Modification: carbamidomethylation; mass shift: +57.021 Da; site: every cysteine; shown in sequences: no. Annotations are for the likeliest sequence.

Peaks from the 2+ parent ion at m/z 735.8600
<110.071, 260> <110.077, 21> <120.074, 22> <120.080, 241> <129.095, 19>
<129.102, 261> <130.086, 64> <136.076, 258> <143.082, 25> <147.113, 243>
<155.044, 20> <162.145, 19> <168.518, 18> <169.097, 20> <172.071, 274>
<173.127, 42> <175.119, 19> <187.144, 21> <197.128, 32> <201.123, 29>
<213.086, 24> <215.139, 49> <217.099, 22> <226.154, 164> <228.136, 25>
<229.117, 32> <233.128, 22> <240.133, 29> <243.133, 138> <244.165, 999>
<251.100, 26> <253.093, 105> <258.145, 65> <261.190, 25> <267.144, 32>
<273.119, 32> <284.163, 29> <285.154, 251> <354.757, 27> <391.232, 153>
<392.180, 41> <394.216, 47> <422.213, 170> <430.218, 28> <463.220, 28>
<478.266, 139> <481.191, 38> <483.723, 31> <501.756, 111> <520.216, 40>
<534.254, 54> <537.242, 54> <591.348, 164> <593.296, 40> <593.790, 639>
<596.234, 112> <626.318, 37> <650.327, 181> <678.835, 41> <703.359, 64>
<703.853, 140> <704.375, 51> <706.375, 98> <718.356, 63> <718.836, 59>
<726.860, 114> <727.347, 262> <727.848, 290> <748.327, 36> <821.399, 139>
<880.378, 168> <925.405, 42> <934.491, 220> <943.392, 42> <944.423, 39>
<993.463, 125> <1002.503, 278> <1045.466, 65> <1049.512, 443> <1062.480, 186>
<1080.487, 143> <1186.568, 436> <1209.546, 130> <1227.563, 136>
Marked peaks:
147.11 y1 +K
244.17 y2 +P
391.23 y3 +F
478.27 y4 +S
591.35 y5 +I
706.38 y6 +N(deam)
821.40 y7 +D
934.49 y8 +L
1049.51 y9 +D
1186.57 y10 +H
593.79 y10^2+
678.84 y12^2+ +GI
172.07 b2 +NG
285.15 b3 +I
422.21 b4 +H
537.24 b5 +D
650.33 b6 +L
880.38 b8 +DN(deam)
993.46 b9 +I
1080.49 b10 +S
1227.56 b11 +F
129.10 y1-H2O
130.09 y1-NH3
226.15 y2-H2O
155.04 b2-NH3
267.14 b3-H2O
520.22 b5-NH3
748.33 b7-NH3
1062.48 b10-H2O
1209.55 b11-H2O
394.22 a4
726.86 parent-H2O^2+
727.35 parent-NH3^2+
173.13 internal IS-CO
201.12 internal IS
229.12 internal DL
253.09 internal HD
463.22 internal N(deam)ISF
110.07 H immonium
120.08 F immonium
727.85 parent-NH3^2+ isotope
Proposed sequence: NGIHDLDN(deam)ISFPK
Reliability: very strong, 99%
Modified residues: deamidation on N8; Molecular formula: C65H99N17O22; Calculated monoisotopic mass: 1469.7151 Da; Explained intensity: 77%; Taxon: Homo sapiens; Stretches of unproven order: none

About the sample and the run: Source organism: Homo sapiens. Peptides were generated by digestion with trypsin. Precursors were fragmented using HCD.